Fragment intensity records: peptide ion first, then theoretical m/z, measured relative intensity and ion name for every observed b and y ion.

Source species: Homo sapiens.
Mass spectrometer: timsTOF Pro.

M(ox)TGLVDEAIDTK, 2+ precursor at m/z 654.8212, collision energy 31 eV
248.160 (36) "y2"
249.090 (100) "b2"
306.112 (23) "b3"
363.187 (39) "y3"
419.196 (84) "b4"
476.271 (30) "y4"
518.264 (46) "b5"
547.309 (55) "y5"
633.291 (54) "b6"
676.351 (25) "y6"
762.334 (34) "b7"
791.378 (44) "y7"
833.371 (45) "b8"
890.447 (97) "y8"
946.455 (40) "b9"
1003.531 (22) "y9"
1060.552 (93) "y10"
1061.482 (24) "b10"
1161.600 (9) "y11"

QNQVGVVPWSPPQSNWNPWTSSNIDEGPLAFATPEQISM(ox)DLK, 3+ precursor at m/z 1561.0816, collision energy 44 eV
470.236 (100) "b4"
609.291 (28) "y5"
725.394 (49) "b7"
867.443 (69) "y16++"
1008.526 (43) "b9"
1146.557 (69) "y21++"
1177.577 (24) "y10"
1248.614 (28) "y11"

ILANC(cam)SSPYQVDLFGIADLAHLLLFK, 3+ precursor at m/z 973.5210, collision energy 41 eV
294.181 (68) "y2"
572.286 (48) "b5"
659.318 (70) "b6"
746.350 (48) "b7"
770.492 (52) "y6"
1130.622 (66) "y20++"
1134.525 (40) "b10"
1174.138 (100) "y21++"
1457.851 (32) "y13"

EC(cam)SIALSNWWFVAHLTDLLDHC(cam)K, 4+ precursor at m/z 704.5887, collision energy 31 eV
290.081 (50) "b2"
307.143 (56) "y2"
377.113 (73) "b3"
444.202 (21) "y3"
490.197 (33) "b4"
559.229 (21) "y4"
561.234 (47) "b5"
626.311 (70) "y10++"
672.313 (37) "y5"
711.364 (62) "y12++"
784.898 (100) "y13++"
785.397 (51) "y6"
875.393 (14) "b8"
877.938 (59) "y14++"
970.977 (66) "y15++"
1001.472 (40) "y8"
1027.999 (59) "y16++"
1061.472 (45) "b9"
1071.515 (100) "y17++"
1072.517 (15) "b18++"
1128.057 (38) "y18++"
1163.576 (62) "y19++"

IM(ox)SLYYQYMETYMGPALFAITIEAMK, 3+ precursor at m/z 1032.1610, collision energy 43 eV
348.159 (87) "b3"
461.243 (53) "b4"
652.868 (85) "y12++"
746.899 (100) "y14++"
787.370 (22) "b6"
805.449 (27) "y7"
876.486 (39) "y8"
915.428 (31) "b7"
1008.996 (37) "y18++"

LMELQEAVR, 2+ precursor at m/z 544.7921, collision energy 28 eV
345.224 (100) "y3"
474.267 (33) "y4"
602.326 (48) "y5"
715.410 (87) "y6"
815.397 (93) "b7"
844.452 (70) "y7"
975.493 (35) "y8"

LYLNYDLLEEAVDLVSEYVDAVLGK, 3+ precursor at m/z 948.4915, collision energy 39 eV
277.155 (91) "b2"
317.218 (53) "y3"
390.239 (48) "b3"
416.287 (46) "y4"
487.324 (61) "y5"
504.282 (57) "b4"
590.316 (64) "y11++"
602.351 (49) "y6"
667.345 (33) "b5"
701.419 (76) "y7"
782.372 (58) "b6"
789.425 (74) "y15++"
864.483 (18) "y8"
895.456 (57) "b7"
993.525 (93) "y9"
1008.540 (37) "b8"
1080.557 (100) "y10"
1137.583 (7) "b9"
1179.626 (23) "y11"
1227.618 (50) "y22++"
1266.625 (45) "b10"
1337.662 (35) "b11"
1407.737 (16) "y13"
1436.731 (42) "b12"